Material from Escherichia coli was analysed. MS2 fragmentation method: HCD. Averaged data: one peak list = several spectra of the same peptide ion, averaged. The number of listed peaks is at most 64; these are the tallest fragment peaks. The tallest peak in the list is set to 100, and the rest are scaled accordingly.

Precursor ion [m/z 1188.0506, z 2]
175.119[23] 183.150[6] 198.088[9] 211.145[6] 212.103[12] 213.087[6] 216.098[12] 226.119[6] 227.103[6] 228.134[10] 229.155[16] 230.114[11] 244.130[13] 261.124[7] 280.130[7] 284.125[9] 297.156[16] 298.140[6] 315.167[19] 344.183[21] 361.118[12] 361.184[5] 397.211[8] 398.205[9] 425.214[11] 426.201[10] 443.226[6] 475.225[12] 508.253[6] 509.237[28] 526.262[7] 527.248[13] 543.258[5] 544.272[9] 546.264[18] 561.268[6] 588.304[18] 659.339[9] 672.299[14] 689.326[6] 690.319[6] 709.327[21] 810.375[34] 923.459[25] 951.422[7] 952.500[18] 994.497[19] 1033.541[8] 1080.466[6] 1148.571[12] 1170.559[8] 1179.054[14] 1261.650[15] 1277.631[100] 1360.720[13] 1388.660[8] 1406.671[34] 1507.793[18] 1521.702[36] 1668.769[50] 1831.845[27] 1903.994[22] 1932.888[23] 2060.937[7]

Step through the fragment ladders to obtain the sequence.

Converting the precursor at m/z 1188.0506 (2+) to neutral mass gives 2374.087 Da.

The y series goes from the C-terminus, and its starting value is water plus a proton (19.018):
y1 175.119: +156.101 = R
y? 361.184: +186.065 = perhaps W, or A + D, or E + G (order unknown)
y? 475.225: +114.041 = N
y? 546.264: +71.039 = A
y? 709.327: +163.063 = Y
y? 810.375: +101.048 = T
y? 923.459: +113.084 = L/I
y? 994.497: +71.038 = A
y? 1277.631: +283.134 = perhaps P + W (order unknown)
y? 1406.671: +129.040 = E
y? 1521.702: +115.031 = D
y? 1668.769: +147.067 = F
y? 1831.845: +163.076 = Y
y? 1932.888: +101.043 = T
y? 2060.937: +128.049 = Q
From the last y ion to the intact peptide (MH+): 314.16 = perhaps K + W, or Q + W (order unknown)

b-ion ladder, read starting at the N-terminus, from a single proton (1.007):
b2 216.098: +215.091 = perhaps N + T, or Q + S (order unknown)
b3 315.167: +99.069 = V
b4 443.226: +128.059 = Q
b5 544.272: +101.046 = T

Sequence with mass gaps: <gap 215.091>VQTYFDE<gap 283.134>ALTYAN<gap 186.065>R. L is written for L/I.

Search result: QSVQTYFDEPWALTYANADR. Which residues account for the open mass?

The gap of 215.091 is QS, calculated 215.091.
The gap of 283.134 is PW, calculated 283.132.
The gap of 186.065 is AD, calculated 186.064.
The peptide's calculated mass is 2374.087 Da.

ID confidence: near certain, 99%
Annotated peaks: 175.119 -> y1, 198.088 -> b2-H2O, 212.103 -> internal QT-H2O, 216.098 -> b2, 227.103 -> internal EP, 228.134 -> internal VQ, 230.114 -> internal QT, 297.156 -> b3-H2O, 298.140 -> b3-NH3, 315.167 -> b3, 361.184 -> y3, 425.214 -> b4-H2O, 426.201 -> b4-NH3, 443.226 -> b4, 475.225 -> y4, 526.262 -> b5-H2O, 527.248 -> b5-NH3, 544.272 -> b5, 546.264 -> y5, 689.326 -> b6-H2O, 690.319 -> b6-H2O iso1, 709.327 -> y6, 810.375 -> y7, 923.459 -> y8, 951.422 -> b8-H2O, 994.497 -> y9, 1179.054 -> prec-H2O^2, 1277.631 -> y11, 1388.660 -> y12-H2O, 1406.671 -> y12, 1521.702 -> y13, 1668.769 -> y14, 1831.845 -> y15, 1932.888 -> y16, 2060.937 -> y17